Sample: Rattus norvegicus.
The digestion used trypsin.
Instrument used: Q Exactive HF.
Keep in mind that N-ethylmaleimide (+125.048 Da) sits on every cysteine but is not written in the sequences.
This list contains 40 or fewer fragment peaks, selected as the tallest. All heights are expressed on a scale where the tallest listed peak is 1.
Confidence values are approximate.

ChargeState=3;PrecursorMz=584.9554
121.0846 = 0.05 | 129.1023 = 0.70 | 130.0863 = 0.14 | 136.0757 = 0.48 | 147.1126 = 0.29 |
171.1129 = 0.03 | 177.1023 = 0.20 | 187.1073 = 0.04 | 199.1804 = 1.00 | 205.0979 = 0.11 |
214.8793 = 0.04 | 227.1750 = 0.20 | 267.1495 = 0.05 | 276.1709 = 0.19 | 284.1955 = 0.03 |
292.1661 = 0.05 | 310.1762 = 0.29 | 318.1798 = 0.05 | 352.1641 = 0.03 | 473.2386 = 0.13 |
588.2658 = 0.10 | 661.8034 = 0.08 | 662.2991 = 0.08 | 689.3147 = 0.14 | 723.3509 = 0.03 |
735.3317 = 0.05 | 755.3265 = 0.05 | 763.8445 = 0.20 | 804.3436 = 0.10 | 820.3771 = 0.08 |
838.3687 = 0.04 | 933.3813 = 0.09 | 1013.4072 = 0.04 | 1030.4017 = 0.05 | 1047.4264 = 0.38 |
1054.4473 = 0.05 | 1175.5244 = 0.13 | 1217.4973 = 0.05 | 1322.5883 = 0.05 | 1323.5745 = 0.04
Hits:
* LLGFFKNEDSEYYK, secure, 99%
Formula: C83H117N17O25; Bond coverage: 12 of 13; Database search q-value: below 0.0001; Precursor neutral mass: 1751.844 Da
Marked peaks: 129.1023 = y1-H2O | 130.0863 = y1-NH3 | 136.0757 = imm. Y | 147.1126 = y1 | 171.1129 = internal LG | 177.1023 = internal GF-CO | 199.1804 = a2 | 205.0979 = internal GF | 227.1750 = b2 | 276.1709 = internal FK | 284.1955 = b3 | 292.1661 = y2-H2O | 310.1762 = y2 | 318.1798 = internal LGF | 352.1641 = internal GFF | 473.2386 = y3 | 588.2658 = y9++ | 661.8034 = y10++ | 662.2991 = y10++ M+1 | 689.3147 = y5 | 735.3317 = y11++ | 755.3265 = y12-NH3++ | 763.8445 = y12++ | 804.3436 = y6 | 820.3771 = y13++ | 933.3813 = y7 | 1030.4017 = y8-NH3 | 1047.4264 = y8 | 1175.5244 = y9 | 1322.5883 = y10